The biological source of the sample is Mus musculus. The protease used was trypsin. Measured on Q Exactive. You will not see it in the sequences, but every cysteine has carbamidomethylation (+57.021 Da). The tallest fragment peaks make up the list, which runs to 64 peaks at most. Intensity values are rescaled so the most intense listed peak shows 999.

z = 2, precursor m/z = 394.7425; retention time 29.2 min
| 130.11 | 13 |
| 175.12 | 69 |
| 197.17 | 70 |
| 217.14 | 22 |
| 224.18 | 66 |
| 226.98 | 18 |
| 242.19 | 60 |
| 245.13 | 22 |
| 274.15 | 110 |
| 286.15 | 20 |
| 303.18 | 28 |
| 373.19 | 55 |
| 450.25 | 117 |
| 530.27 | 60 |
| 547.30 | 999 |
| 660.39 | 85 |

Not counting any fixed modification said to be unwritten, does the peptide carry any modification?
No reportable modification.

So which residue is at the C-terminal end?
R = arginine.

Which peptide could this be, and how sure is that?
KLPGAFR - 0.98

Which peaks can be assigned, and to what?
175.12: y1; 224.18: b2-H2O; 242.19: b2; 274.15: y5++; 373.19: internal PGAF; 450.25: y4; 530.27: y5-NH3; 547.30: y5; 660.39: y6

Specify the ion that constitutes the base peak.
For m/z 547.30, the assignment is y5: the last 5 residues (PGAFR), charge 1+.

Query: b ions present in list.
b2.

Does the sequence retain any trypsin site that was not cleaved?
The sequence shows 1: after K1.

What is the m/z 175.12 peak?
The signal at m/z 175.12 is annotated y1: the last residue (R), charge 1+.